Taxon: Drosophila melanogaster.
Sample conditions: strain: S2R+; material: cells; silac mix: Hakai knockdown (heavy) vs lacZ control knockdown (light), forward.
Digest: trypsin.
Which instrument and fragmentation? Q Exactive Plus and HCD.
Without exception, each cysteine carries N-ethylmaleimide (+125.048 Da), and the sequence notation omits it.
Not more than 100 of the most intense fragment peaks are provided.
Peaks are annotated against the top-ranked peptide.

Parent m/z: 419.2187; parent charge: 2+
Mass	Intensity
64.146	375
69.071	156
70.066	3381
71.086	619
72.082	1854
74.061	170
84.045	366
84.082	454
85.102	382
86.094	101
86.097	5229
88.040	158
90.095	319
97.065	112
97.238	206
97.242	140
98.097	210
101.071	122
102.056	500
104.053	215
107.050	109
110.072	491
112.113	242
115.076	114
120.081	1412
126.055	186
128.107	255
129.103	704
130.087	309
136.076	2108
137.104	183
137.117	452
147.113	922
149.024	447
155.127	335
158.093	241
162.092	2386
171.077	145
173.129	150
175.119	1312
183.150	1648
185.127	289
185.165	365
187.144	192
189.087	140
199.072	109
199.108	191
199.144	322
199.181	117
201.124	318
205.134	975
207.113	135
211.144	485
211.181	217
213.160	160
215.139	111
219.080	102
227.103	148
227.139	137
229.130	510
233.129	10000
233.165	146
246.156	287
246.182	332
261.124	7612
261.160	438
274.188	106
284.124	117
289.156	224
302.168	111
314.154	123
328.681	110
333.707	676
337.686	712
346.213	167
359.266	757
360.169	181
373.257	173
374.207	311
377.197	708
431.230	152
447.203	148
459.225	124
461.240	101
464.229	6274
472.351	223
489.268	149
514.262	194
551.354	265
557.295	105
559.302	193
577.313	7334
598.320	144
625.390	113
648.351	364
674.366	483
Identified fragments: imm L/I = 86.097, imm M = 104.053, imm Y = 136.076, y1-NH3 = 158.093, a1 = 162.092, int(IS-CO) = 173.129, y1 = 175.119, int(AI) = 185.127, int(IS) = 201.124, int(SM) = 219.080, y2-NH3 = 229.130, a2 = 233.129, y2 = 246.156, b2 = 261.124, a3 = 346.213, y3-NH3 = 360.169, b3 = 374.207, y3 = 377.197, y4-NH3 = 447.203, b4 = 461.240, y4 = 464.229, y5-H2O = 559.302, y5 = 577.313, y6 = 648.351
Assignment: [+26.0157]-YAISMAR 65%